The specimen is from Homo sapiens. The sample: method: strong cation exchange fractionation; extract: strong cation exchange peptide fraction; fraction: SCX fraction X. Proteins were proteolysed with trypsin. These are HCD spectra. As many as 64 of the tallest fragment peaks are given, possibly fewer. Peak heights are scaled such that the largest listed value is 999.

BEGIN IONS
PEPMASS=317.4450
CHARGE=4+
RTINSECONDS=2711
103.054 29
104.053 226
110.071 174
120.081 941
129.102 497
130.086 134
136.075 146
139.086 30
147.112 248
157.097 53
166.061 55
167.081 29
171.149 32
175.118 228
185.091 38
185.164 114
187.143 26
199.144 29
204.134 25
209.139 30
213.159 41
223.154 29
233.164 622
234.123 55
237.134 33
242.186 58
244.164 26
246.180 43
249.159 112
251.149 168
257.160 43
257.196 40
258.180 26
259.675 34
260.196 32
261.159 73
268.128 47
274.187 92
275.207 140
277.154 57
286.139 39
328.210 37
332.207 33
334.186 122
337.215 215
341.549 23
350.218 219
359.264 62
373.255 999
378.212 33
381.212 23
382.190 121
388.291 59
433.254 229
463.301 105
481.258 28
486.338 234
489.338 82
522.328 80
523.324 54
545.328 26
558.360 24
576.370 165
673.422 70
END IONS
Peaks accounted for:
* 104.053 = imm. M
* 110.071 = imm. H
* 129.102 = y1-H2O
* 130.086 = y1-NH3
* 147.112 = y1
* 257.196 = y2-H2O
* 258.180 = y2-NH3
* 268.128 = int(PST-H2O)
* 275.207 = y2
* 286.139 = int(PST)
* 328.210 = y6-H2O²⁺
* 337.215 = y6²⁺
* 341.549 = y9³⁺
* 350.218 = int(LHV)
* 382.190 = b3
* 388.291 = y3
* 463.301 = int(LHVL)
* 481.258 = b4
* 489.338 = y4
* 558.360 = y5-H2O
* 576.370 = y5
* 673.422 = y6
Call: MLHVLPSTIKK
Probability: 99%
PTMs: none
Elemental formula: C58H103N15O14S
Explained intensity: 34%
Bonds covered: 9 of 10
Organism: Homo sapiens